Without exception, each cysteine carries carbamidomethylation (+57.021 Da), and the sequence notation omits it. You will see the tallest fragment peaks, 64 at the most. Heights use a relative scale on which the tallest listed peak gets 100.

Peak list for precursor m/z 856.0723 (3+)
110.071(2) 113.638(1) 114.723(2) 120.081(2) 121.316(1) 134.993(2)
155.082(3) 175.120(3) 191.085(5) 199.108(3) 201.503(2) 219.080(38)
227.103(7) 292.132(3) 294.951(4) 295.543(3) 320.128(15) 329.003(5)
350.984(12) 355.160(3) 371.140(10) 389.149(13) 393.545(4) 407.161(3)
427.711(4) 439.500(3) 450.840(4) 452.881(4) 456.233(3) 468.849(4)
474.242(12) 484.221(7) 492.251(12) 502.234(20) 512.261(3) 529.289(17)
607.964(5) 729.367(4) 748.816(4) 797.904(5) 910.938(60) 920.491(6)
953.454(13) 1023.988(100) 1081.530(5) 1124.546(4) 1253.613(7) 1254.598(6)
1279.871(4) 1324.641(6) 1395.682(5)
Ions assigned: 175.12 [y1 +R], 529.29 [y4 +PWA], 729.37 [y6 +AE], 953.45 [y8 +HS], 1081.53 [y9 +Q], 1253.61 [y11 +TA], 1324.64 [y12 +A], 1395.68 [y13 +A], 910.94 [y18(2+)], 1023.99 [y20(2+) +PE], 219.08 [b2 +M(ox)A], 320.13 [b3 +T], 407.16 [b4 +S], 512.26 [y4-NH3], 155.08 [b2-CH4SO], 389.15 [b4-H2O], 502.23 [b5-H2O], 191.09 [a2], 292.13 [a3], 199.11 [PE-CO internal], 227.10 [PE internal], 355.16 [PEGA internal], 484.22 [AEPW internal], 110.07 [Imm-H]
Peptide call: M(ox)ATSIPEPEGAAAATAQHSAEPWAR (99%)
Mods: oxidation on M1 | Molecular formula: C109H168N32O38S | Calculated mass: 2565.1918 Da | Matched intensity: 73% | Bonds covered: 13 of 24 | From protein: Melanoma-associated antigen D4 (MAGED4, Q96JG8) | Position in protein: 316-340 | Measured neutral mass: 2565.195 Da

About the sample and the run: Sample from Homo sapiens. Proteins were subjected to digestion with trypsin. Dissociation method: HCD.